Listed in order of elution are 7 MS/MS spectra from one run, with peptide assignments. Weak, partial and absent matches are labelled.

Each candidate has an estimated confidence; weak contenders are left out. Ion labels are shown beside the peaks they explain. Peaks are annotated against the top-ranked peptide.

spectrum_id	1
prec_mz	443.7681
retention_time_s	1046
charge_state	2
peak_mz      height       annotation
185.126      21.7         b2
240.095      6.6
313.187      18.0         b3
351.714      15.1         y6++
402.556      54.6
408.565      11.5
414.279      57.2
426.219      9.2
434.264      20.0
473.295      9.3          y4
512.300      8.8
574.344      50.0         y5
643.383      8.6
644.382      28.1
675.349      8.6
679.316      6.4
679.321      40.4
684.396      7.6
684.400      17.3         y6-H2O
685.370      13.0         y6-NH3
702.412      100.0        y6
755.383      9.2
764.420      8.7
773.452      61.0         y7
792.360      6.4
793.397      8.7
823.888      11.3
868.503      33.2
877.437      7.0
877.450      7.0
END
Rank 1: LAQTINVK 90%
Stretches of unproven order: I5-K8

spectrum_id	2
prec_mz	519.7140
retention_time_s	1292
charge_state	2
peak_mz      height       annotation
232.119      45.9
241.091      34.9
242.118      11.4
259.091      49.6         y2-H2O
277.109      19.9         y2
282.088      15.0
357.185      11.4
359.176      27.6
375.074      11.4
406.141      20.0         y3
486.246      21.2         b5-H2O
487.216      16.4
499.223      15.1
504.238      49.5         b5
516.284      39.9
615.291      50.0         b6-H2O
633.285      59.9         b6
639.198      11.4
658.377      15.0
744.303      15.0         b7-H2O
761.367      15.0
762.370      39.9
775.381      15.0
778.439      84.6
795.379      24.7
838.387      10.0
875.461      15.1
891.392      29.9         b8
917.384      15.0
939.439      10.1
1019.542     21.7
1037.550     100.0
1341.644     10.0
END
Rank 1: EAGFVEEEE 90%
Organism: Klebsiella pneumoniae
Stretches of unproven order: E1-V5

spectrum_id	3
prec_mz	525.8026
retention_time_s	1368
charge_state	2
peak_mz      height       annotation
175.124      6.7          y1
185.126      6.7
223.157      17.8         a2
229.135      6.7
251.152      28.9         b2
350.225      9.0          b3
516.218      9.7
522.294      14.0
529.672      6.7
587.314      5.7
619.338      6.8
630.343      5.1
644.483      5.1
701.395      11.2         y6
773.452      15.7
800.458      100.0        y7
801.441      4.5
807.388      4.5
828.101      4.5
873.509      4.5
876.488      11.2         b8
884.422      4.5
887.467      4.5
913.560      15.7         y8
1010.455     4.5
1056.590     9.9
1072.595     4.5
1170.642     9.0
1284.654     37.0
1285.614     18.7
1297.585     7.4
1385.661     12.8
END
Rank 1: HIVGLQLDR 80%

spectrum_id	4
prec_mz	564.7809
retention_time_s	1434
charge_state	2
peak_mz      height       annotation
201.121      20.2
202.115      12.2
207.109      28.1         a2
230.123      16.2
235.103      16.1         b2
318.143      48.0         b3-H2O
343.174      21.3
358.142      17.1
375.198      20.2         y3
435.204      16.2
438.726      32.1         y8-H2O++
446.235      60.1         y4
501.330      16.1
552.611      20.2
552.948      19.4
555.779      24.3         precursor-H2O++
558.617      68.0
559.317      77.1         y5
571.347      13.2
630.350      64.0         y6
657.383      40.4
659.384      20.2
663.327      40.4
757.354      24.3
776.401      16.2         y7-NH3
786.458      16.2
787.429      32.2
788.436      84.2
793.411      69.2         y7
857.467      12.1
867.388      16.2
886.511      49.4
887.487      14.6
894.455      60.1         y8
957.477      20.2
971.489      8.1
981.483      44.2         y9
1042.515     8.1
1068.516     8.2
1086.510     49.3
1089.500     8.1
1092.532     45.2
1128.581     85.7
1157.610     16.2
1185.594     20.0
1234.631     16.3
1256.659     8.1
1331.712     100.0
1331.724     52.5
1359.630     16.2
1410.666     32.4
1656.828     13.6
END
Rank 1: FSTYAIAAER 98%
Organism: Klebsiella pneumoniae
Stretches of unproven order: A8-R10

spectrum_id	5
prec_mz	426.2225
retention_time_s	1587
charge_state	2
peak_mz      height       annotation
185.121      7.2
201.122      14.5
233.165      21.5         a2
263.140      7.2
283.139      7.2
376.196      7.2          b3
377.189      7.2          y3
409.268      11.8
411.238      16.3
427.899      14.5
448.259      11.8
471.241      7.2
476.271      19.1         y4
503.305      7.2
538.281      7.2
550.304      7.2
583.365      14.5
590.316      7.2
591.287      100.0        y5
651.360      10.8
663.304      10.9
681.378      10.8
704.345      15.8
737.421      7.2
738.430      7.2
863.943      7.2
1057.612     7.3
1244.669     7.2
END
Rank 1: FLDVAMR 75%

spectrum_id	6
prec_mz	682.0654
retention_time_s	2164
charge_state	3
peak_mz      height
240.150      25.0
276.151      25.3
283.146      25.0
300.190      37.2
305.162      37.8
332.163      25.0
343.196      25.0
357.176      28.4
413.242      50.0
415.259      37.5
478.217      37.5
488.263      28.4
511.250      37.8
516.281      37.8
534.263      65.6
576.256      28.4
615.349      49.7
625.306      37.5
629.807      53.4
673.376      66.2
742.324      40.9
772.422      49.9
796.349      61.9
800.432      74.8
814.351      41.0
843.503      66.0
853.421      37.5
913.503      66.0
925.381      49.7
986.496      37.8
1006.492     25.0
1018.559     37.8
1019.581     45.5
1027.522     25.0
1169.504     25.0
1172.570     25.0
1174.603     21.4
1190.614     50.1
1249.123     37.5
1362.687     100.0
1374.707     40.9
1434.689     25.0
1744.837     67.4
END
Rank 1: unassigned

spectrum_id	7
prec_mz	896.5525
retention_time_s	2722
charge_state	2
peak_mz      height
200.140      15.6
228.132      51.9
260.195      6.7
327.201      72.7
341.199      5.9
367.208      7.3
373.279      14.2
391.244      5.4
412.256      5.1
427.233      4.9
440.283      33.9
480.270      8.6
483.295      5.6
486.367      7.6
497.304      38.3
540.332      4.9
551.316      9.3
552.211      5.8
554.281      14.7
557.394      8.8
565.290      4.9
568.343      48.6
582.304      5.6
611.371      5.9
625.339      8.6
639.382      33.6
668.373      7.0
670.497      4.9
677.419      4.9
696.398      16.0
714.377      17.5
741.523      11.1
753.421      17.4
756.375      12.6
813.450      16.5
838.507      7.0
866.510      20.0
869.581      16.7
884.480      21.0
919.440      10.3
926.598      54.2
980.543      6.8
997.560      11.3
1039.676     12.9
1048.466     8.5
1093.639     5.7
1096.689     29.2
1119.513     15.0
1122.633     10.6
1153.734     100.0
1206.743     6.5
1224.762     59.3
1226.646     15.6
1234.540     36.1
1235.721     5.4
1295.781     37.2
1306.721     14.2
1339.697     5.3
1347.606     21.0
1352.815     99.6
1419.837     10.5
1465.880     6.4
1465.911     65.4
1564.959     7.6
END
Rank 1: unidentified

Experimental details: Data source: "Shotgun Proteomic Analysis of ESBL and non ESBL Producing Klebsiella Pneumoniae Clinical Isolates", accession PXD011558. Taxon: Klebsiella pneumoniae subsp. pneumoniae KP5-1. Proteins reduced with DTT, alkylated with iodoacetamide and digested overnight with trypsin at 37°C; analysed by shotgun LC-MS/MS on a TripleTOF 5600. The digest was prepared with trypsin. The peptides were measured on TripleTOF 5600.